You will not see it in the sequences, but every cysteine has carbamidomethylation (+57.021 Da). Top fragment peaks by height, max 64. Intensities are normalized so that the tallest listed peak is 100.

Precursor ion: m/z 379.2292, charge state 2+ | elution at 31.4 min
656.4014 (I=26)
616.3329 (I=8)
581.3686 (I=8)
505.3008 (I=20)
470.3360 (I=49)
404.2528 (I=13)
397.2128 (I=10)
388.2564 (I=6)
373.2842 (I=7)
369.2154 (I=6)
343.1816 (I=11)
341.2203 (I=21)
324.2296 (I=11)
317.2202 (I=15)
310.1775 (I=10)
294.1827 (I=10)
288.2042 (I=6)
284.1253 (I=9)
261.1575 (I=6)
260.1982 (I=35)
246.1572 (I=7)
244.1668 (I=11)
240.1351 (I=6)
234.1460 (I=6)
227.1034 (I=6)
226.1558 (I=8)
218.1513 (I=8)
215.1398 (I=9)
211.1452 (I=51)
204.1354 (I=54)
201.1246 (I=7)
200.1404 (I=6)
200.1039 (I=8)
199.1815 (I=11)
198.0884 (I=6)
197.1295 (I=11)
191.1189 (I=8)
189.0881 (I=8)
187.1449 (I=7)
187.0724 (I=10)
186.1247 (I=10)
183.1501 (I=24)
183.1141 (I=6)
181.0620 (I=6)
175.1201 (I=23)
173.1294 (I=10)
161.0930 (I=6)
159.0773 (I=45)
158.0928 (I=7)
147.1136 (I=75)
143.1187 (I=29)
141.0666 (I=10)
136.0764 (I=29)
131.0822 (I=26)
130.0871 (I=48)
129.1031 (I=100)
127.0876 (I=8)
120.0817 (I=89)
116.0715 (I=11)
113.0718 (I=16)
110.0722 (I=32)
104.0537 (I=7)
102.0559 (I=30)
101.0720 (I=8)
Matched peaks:
imm E 102.0559
y1-H2O 129.1031
y1-NH3 130.0871
a2 131.0822
b2-H2O 141.0666
y1 147.1136
b2 159.0773
y2 260.1982
internal-GEP 284.1253
internal-PLI 324.2296
y3 373.2842
internal-GEPL 397.2128
y4 470.3360
y5-H2O 581.3686
y6 656.4014
Hits: {"TGEPLIK": "firm"}
Monoisotopic mass: 756.4382 Da
Precursor error: +7.5 ppm
Intensity explained: 41%
Bond coverage: 6 of 6
Protein: Glyoxalase 3 (GLX3, Q5AF03)
Species: Candida albicans

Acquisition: The biological source of the sample is Candida albicans. For digestion, trypsin was used. Instrument: LTQ Orbitrap Elite (fragmentation by HCD).